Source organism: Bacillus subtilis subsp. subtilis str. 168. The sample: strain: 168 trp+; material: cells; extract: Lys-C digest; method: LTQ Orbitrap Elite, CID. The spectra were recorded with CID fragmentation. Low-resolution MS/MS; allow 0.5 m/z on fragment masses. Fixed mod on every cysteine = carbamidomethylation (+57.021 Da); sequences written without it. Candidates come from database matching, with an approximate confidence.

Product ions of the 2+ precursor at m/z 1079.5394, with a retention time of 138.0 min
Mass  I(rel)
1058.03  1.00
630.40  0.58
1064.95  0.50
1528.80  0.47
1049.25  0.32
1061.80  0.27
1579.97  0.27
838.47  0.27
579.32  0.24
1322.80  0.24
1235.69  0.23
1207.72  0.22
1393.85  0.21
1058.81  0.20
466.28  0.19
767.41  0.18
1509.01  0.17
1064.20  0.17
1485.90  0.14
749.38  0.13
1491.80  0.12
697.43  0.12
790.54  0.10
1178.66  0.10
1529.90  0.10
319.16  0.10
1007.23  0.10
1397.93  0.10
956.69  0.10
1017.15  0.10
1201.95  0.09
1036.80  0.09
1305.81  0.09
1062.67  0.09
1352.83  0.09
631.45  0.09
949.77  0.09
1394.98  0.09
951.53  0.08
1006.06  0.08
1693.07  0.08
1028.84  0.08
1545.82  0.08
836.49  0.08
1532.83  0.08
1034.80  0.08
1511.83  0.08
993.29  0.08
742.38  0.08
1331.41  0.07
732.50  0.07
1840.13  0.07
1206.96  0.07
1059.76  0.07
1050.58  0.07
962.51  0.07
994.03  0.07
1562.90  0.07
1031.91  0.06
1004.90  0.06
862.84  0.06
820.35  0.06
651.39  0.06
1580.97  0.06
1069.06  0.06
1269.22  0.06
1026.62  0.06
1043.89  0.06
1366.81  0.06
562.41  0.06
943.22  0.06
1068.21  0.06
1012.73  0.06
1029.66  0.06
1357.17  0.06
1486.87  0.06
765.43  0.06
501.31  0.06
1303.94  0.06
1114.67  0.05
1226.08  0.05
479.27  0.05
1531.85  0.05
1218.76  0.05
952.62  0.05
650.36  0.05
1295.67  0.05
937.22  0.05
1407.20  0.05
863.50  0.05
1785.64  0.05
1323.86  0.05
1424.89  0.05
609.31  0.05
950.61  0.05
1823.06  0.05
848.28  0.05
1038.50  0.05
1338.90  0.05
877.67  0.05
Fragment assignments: {"y6+": 630.40, "y7+": 767.41, "y8+": 838.47, "y9+": 951.53, "y11+": 1178.66, "y12+": 1235.69, "y13+": 1322.80, "y14+": 1393.85, "y14++": 697.43, "y15+": 1509.01, "y16+": 1579.97, "y16++": 790.54, "y17+": 1693.07, "y18+": 1840.13, "b3+": 319.16, "b4+": 466.28, "b5+": 579.32, "b6+": 650.36, "b7+": 765.43, "b8+": 836.49, "b12+": 1207.72, "b15+": 1528.80, "y7-H2O+": 749.38, "y12-NH3+": 1218.76, "y13-NH3+": 1305.81, "y15-NH3+": 1491.80, "y16-NH3+": 1562.90, "y18-NH3+": 1823.06, "b10-H2O+": 962.51, "b15-NH3+": 1511.83, "y6+ M+1": 631.45, "y9+ M+1": 952.62, "y13+ M+1": 1323.86, "y14+ M+1": 1394.98, "b15+ M+1": 1529.90, "y16+ M+1": 1580.97}
ID: [+43.0058]-GFAFLADASGNLLAHPSNQGK
Confidence: fairly high
Mods: carbamylation on the N-terminus
Molecular formula: C95H144N28O30
Precursor error: +1.8 ppm
Share of listed intensity explained: 45%
Bond coverage: 12 of 20
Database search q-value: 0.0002
Species: Bacillus subtilis
Measured neutral mass: 2157.064 Da
Residues whose order the peaks leave open: G1-A3, N11-L12, P16-K21